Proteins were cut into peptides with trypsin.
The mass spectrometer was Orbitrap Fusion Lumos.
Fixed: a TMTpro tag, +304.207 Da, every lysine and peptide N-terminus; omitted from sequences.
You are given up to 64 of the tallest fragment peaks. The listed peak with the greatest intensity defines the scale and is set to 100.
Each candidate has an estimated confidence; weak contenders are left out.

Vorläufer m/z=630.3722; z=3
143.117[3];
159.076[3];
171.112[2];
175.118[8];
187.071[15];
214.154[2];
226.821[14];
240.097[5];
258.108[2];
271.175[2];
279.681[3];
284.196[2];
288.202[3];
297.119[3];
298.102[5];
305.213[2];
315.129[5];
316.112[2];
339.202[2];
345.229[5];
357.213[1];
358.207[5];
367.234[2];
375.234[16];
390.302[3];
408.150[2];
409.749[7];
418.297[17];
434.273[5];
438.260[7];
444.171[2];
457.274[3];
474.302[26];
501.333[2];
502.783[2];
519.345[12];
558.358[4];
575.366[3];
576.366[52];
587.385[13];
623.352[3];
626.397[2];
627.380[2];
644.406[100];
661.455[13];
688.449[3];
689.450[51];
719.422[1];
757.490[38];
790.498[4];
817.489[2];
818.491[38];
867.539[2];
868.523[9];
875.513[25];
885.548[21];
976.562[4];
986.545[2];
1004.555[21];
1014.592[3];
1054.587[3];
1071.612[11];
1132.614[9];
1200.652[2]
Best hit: LTGLEGEQLGIVSLR (very high, 99%)
Modifications: only the fixed ones; Monoisotopic mass: 1888.0954 Da; Measured neutral mass: 1888.095 Da; Residues the ladder does not order: none
Interpreted peaks:
143.117,int(GL-CO)
159.076,int(TG)
171.112,int(GL)
175.118,y1
187.071,int(EG)
240.097,int(EQ-H2O)
258.108,int(EQ)
271.175,y2-NH3
284.196,int(LGI)
288.202,y2
297.119,int(GEQ-H2O)
298.102,int(EGE-H2O)
305.213,intact tag
315.129,int(GEQ)
316.112,int(EGE)
357.213,int(GIVS)
358.207,y3-NH3
375.234,y3
390.302,a1
418.297,b1
434.273,y8-H2O^2
444.171,int(EGEQ)
457.274,y4-NH3
474.302,y4
501.333,b2-H2O
519.345,b2
558.358,b3-H2O
576.366,b3
587.385,y5
626.397,y6-H2O
627.380,y6-NH3
644.406,y6
661.455,a4
689.450,b4
757.490,y7
790.498,a5
818.491,b5
867.539,y8-H2O
868.523,y8-NH3
875.513,b6
885.548,y8
976.562,a7
986.545,b7-H2O
1004.555,b7
1014.592,y9
1054.587,y10-NH3
1071.612,y10
1132.614,b8
1200.652,y11